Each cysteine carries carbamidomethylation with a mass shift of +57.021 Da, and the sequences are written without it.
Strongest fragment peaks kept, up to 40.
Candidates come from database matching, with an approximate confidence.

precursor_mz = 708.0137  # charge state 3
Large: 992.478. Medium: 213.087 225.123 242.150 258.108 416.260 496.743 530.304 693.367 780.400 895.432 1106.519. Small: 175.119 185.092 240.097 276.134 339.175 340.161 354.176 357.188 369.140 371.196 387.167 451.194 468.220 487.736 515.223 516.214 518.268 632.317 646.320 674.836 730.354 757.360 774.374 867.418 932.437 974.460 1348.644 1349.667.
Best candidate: IQEQFQK(gg)NPDSYNGAIR - confident
Elemental formula: C91H140N28O31
Monoisotopic mass: 2121.0239 Da
Precursor mass error: -2.2 ppm
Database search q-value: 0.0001
Protein match: NudC domain-containing protein 3 (Nudcd3, Q8R1N4)
Order not fixed by the main ion series: I1-Q2, Q4-F5, G14-I16
Marked peaks: 992.478 (y9+), 780.400 (y7+), 242.150 (b2+), 496.743 (y9++), 1106.519 (y10+), 895.432 (y8+), 530.304 (y5+), 693.367 (y6+), 225.123 (b2-NH3+), 258.108 (int(QE)), 213.087 (int(PD)), 416.260 (y4+), 175.119 (y1+), 276.134 (int(QF)), 357.188 (int(K(gg)N)), 240.097 (int(QE-H2O)), 518.268 (int(FQK(gg))), 487.736 (y9-H2O++), 371.196 (b3+), 632.317 (int(FQK(gg)N)), 730.354 (y12-NH3++), 646.320 (b5+), 674.836 (y11++), 974.460 (b16++), 774.374 (b6+), 185.092 (int(PD-CO)), 932.437 (y15-NH3++), 867.418 (y14-H2O++)

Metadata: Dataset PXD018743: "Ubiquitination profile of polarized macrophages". The origin of the sample is Mus musculus. Digestion was done with trypsin. Instrument used: Q Exactive. Fragmentation used: HCD.